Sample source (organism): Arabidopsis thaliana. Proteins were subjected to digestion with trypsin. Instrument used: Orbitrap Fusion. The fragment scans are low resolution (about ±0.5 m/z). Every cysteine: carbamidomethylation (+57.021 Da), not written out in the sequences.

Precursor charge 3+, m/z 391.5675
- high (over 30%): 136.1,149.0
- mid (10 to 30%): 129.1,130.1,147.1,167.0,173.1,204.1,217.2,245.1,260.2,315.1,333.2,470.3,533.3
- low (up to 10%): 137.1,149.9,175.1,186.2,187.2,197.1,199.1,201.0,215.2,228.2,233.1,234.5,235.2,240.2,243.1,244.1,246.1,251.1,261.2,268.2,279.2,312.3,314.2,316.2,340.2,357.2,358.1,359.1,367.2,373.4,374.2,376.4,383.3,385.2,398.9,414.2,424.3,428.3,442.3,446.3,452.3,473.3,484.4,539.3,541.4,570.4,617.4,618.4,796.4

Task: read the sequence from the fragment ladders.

With m/z 391.5675 and charge 3+, the precursor has a neutral mass of 1171.681 Da.

In the y series, reading runs from the C-terminus and begins at water plus a proton (19.018):
y1 147.1: +128.1 = K/Q
y2 204.1: +57.0 = G
y3 333.2: +129.1 = E
y4 446.3: +113.1 = L/I
y5 533.3: +87.0 = S
The whole peptide (MH+) lies 639.4 above the last y ion, matching an open gap

b series | from N-terminus | start H+ (1.007):
b2 228.2: +227.2 = maybe A + R, or K/Q + V, or L/I + N; order not shown
b3 357.2: +129.0 = E
b4 470.3: +113.1 = L/I
b5 541.4: +71.1 = A

Given the precursor mass, the b ion at 541.4 and the y ion at 533.3 break bonds that are 99.0 apart: V

The steps fix [227.2 Da]ELAVSLEG(K/Q), where a mass stands for residues that they leave open. Leu and Ile weigh the same, so both are written L.

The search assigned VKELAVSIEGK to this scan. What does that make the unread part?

- VK: calculated 227.163, observed 227.2
The whole peptide comes to 1171.681 Da, against 1171.681 measured.

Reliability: secure, 99%
Annotated peaks:
y1-H2O 129.1
y1 147.1
y2-NH3 187.2
y2 204.1
b2 228.2
y3-H2O 315.1
y3 333.2
b3-NH3 340.2
b3 357.2
y4-H2O 428.3
a4 442.3
y4 446.3
b4-H2O 452.3
b4 470.3
y9++ 473.3
y5 533.3
b5 541.4